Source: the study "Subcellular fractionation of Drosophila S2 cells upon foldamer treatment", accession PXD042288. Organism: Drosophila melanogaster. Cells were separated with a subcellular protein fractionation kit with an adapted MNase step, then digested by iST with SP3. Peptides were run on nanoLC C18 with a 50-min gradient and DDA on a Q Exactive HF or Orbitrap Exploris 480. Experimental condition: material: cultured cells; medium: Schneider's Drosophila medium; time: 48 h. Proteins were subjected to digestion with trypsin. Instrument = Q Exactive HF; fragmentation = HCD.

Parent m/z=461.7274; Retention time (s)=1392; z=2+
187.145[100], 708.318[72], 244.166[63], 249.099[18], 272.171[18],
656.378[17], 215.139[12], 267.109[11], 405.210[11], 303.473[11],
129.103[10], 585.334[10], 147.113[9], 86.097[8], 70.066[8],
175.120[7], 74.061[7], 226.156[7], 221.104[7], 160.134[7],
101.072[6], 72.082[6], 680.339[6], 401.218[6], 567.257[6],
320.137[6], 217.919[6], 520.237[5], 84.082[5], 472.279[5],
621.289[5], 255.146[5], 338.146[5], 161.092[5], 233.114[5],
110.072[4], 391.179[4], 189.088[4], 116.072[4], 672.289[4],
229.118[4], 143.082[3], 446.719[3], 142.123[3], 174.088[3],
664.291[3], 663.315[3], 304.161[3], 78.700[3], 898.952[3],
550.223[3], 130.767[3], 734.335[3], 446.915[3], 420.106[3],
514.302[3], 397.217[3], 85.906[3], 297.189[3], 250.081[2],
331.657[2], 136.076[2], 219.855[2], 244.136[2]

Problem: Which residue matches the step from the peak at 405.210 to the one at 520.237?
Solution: Measured gap 115.027 versus residue mass 115.027: a match to aspartate (D).

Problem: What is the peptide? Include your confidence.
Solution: TISTDTER
Reliability: 0.99
Not ruled out: none in contention

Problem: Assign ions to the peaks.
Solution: a1 (74.061), L/I immonium (86.097), y1 (175.120), a2 (187.145), b2 (215.139), y2 (304.161), y3 (405.210), y4 (520.237), y5 (621.289), y6 (708.318)

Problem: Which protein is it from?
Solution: A kinase anchor protein 200, isoform D (Akap200, Q86BM5), residues 384 to 391.

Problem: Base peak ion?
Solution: The ion a2 gives the peak at m/z 187.145; it corresponds to the first 2 residues (TI), charge 1+, minus CO.

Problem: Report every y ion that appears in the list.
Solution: y1, y2, y3, y4, y5 and y6.